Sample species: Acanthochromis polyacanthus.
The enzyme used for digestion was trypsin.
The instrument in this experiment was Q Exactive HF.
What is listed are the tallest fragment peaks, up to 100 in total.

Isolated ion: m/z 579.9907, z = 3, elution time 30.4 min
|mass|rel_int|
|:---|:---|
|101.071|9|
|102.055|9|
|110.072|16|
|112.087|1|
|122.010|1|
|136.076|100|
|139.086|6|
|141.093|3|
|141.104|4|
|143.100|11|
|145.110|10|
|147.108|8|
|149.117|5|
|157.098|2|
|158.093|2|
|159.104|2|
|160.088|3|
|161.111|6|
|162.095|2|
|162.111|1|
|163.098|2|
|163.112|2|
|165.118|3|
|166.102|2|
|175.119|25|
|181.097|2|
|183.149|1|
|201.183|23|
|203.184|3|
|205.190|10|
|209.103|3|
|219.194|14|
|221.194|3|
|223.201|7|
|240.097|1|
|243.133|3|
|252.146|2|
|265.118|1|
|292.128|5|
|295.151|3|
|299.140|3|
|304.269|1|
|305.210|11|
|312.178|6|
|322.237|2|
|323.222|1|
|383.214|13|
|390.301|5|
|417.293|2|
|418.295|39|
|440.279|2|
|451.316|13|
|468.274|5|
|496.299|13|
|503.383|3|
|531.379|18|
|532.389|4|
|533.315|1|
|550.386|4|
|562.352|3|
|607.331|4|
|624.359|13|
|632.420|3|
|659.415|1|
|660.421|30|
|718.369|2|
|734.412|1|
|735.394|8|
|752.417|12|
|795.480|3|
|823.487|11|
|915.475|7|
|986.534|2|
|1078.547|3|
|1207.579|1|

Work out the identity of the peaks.
  136.076 imm Y
  418.295 b1
  660.421 b3
  175.119 y1
  531.379 b2
  110.072 imm H
  496.299 y4
  624.359 y5
  383.214 y3
  752.417 y6
  823.487 b4
  305.210 tag ion
  101.071 imm Q
  102.055 imm E
  735.394 y6-NH3
  915.475 y7
  312.178 y2
  390.301 a1
  292.128 int(YQ)
  607.331 y5-NH3
  295.151 y2-NH3
  632.420 a3
  209.103 int(AH)
  503.383 a2
  243.133 int(IE)
  1078.547 y8
  158.093 y1-NH3
  986.534 b5
  1207.579 y9
  112.087 imm R-NH3

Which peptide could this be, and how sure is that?
[iTRAQ8plex]-LIEYYQQLAHR [0.99]

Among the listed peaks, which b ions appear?
b1, b2, b3, b4 and b5.

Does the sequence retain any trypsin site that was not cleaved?
No missed sites.

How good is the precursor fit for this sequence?
Compared with the calculated m/z (579.9912), the error amounts to -0.8 ppm.